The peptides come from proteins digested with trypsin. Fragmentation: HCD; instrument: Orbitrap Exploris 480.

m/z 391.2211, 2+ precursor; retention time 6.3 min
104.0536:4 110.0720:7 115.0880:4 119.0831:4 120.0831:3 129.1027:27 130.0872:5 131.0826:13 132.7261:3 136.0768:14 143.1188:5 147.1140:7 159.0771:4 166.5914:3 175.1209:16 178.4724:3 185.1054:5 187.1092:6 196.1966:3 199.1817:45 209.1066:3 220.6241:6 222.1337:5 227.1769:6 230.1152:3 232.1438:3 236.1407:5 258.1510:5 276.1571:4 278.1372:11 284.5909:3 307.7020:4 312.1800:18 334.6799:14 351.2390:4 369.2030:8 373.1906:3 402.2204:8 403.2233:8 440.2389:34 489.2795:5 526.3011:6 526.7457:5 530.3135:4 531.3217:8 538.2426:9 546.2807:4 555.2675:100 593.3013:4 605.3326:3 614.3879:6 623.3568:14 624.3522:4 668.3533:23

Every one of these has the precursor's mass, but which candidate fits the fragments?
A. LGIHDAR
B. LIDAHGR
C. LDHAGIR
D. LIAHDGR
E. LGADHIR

B, namely LIDAHGR. Matched b and y ion counts: 3 for A, 10 for B, 3 for C, 7 for D and 3 for E.

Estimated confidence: almost certain
Fragment matches: 110.07 immonium H | 175.12 y1 | 199.18 a2 | 209.11 AH internal | 220.62 y4++ | 227.18 b2 | 232.14 y2 | 278.14 y5++ | 334.68 y6++ | 369.20 y3 | 440.24 y4 | 538.24 y5-NH3 | 555.27 y5 | 668.35 y6